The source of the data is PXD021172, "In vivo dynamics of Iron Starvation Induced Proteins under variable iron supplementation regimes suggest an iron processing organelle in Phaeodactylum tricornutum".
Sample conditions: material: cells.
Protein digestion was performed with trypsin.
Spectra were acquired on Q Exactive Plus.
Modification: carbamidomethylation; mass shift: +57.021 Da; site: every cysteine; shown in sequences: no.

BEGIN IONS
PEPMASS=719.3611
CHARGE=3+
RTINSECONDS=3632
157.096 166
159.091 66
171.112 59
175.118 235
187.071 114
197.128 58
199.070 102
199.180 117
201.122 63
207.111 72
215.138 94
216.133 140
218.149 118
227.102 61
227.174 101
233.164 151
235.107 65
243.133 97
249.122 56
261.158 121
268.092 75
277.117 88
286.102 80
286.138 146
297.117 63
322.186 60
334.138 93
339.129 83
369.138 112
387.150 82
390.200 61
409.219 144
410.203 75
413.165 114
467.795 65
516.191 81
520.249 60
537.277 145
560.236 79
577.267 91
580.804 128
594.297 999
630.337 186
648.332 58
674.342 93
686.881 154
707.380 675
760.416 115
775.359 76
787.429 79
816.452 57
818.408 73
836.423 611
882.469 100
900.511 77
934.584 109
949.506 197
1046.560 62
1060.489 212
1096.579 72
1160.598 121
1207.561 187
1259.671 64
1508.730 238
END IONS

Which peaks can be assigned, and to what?
175.118 (y1) | 322.186 (y2) | 409.219 (y3) | 537.277 (y4) | 594.297 (y5) | 707.380 (y6) | 836.423 (y7) | 949.506 (y8) | 1096.579 (y9) | 1508.730 (y13) | 157.096 (b2) | 286.138 (b3) | 648.332 (b6) | 1060.489 (b10) | 1207.561 (b11) | 577.267 (y5-NH3) | 818.408 (y7-H2O) | 410.203 (y7-NH3²⁺) | 171.112 (internal LG) | 187.071 (internal GE) | 207.111 (internal FS-CO) | 215.138 (internal LE-CO) | 216.133 (internal SK) | 227.102 (internal PE) | 233.164 (internal FL-CO) | 235.107 (internal FS) | 243.133 (internal LE) | 249.122 (internal EF-CO) | 261.158 (internal FL) | 277.117 (internal EF) | 334.138 (internal GEF) | 390.200 (internal EFL) | 413.165 (internal PEGE) | 560.236 (internal PEGEF)

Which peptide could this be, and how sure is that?
VGEFSKPEGEFLELGQSFR
Assignment confidence: 99%

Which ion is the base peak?
The peak at m/z 594.297 belongs to y5, i.e. the last 5 residues (GQSFR), charge 1+.

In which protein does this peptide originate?
Pyruvate kinase (PK1, Q2TSX0), residues 225 to 243 (not unique: other genes encoding it, 2).

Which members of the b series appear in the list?
b2, b3, b6, b10 and b11.